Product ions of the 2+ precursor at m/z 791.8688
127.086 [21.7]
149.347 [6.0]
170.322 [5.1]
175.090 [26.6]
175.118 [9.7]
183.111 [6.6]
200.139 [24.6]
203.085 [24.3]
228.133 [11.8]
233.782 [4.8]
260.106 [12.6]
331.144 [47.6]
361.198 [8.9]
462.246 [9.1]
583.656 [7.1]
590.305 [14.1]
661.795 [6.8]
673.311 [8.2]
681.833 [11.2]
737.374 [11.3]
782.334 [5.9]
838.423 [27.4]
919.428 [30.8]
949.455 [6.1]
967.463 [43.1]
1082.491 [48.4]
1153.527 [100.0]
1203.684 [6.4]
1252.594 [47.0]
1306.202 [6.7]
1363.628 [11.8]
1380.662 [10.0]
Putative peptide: AMQVADETFQTWR
How sure: confident
Mods: none
Matched intensity: 80%
Stretches of unproven order: A1-M2
Fragment matches:
127.086 [21.7] (unassigned)
149.347 [6.0] (unassigned)
170.322 [5.1] (unassigned)
175.090 [26.6] (a2+)
175.118 [9.7] (y1+)
183.111 [6.6] (unassigned)
200.139 [24.6] (QV-CO internal)
203.085 [24.3] (b2+)
228.133 [11.8] (QV internal)
233.782 [4.8] (unassigned)
260.106 [12.6] (MQ internal)
331.144 [47.6] (b3+)
361.198 [8.9] (y2+)
462.246 [9.1] (y3+)
583.656 [7.1] (unassigned)
590.305 [14.1] (y4+)
661.795 [6.8] (unassigned)
673.311 [8.2] (unassigned)
681.833 [11.2] (unassigned)
737.374 [11.3] (y5+)
782.334 [5.9] (unassigned)
838.423 [27.4] (y6+)
919.428 [30.8] (unassigned)
949.455 [6.1] (y7-H2O+)
967.463 [43.1] (y7+)
1082.491 [48.4] (y8+)
1153.527 [100.0] (y9+)
1203.684 [6.4] (unassigned)
1252.594 [47.0] (y10+)
1306.202 [6.7] (unassigned)
1363.628 [11.8] (y11-NH3+)
1380.662 [10.0] (y11+)

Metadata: The protein sample was treated with trypsin for digestion. Data were collected with HCD fragmentation on Q Exactive HF.